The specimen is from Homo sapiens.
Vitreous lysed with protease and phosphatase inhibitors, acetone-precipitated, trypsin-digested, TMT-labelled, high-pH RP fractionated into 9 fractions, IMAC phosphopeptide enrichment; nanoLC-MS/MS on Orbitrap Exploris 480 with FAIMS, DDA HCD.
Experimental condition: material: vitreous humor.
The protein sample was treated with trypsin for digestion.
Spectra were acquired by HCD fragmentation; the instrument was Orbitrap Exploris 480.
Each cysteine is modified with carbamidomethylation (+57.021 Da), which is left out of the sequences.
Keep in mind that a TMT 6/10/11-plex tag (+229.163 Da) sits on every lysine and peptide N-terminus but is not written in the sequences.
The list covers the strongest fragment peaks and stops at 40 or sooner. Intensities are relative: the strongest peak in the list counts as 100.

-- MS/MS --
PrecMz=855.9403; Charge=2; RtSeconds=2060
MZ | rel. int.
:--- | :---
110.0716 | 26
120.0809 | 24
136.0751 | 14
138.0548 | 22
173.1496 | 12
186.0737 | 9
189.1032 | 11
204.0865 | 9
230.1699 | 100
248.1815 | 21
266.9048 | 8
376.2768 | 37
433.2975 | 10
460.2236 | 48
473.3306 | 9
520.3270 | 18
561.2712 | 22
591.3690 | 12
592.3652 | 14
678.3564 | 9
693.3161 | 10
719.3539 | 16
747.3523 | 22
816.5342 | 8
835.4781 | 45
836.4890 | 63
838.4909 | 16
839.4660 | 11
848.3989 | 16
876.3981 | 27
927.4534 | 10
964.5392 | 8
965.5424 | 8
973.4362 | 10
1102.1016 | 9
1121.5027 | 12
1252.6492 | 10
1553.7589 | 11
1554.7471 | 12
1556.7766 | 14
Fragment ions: 376.2768 -> y1; 433.2975 -> y2; 520.3270 -> y3; 591.3690 -> y4; 835.4781 -> y6; 964.5392 -> y7; 460.2236 -> b2; 561.2712 -> b3; 747.3523 -> b4; 876.3981 -> b5; 973.4362 -> b6; 719.3539 -> a4; 848.3989 -> a5; 120.0809 -> F immonium; 230.1699 -> intact tag; 965.5424 -> y7+i
Proposed sequence: DDTWEPFASGK
Estimated confidence: near certain, 99%
Modifications: only the fixed ones; Elemental formula: C72[13C]8H117N15[15N]2O24; Calculated mass: 1709.8666 Da; Mass error: -0.3 ppm; Matched intensity: 55%; Cleavages seen: 9 of 10; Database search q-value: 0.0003; From protein: Transthyretin (TTR, P02766); Protein positions: 58-68; Protein's organism: Homo sapiens; Precursor neutral mass: 1709.866 Da; Peptide ends: one end was not made by the enzyme